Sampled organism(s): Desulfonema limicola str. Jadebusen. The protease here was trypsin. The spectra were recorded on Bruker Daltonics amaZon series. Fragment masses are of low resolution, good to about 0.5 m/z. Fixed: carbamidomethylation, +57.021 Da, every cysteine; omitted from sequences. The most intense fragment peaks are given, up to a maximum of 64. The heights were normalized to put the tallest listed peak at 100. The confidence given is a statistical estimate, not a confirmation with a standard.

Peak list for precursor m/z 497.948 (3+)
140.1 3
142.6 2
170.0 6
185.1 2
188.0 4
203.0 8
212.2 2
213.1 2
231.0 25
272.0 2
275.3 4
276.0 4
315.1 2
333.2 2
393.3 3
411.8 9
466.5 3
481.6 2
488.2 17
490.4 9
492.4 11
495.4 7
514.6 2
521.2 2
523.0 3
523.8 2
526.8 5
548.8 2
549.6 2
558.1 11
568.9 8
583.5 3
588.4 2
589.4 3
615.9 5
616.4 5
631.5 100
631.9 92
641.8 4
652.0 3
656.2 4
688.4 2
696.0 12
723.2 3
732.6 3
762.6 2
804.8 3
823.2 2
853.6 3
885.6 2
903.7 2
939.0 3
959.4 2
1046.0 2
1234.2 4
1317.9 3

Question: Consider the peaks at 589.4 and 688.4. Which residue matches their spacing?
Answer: The two peaks differ by 99.0; this matches valine (V), residue mass 99.1.

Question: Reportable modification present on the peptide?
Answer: Negative.

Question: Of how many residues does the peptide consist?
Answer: 14 residues.

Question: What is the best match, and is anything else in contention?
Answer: TEFDVVLVAAGDKK (0.98)

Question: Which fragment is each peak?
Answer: 631.5: y(12)^2, 231.0: b(2), 488.2: b(9)^2, 696.0: y(13)^2, 558.1: y(11)^2, 203.0: a(2), 275.3: y(2), 589.4: y(6), 688.4: y(7)

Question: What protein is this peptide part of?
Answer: Large ribosomal subunit protein bL12 (rplL, A0A975B4V0), residues 57 to 70.

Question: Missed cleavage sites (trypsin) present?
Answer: Number missed: 1, directly after K13.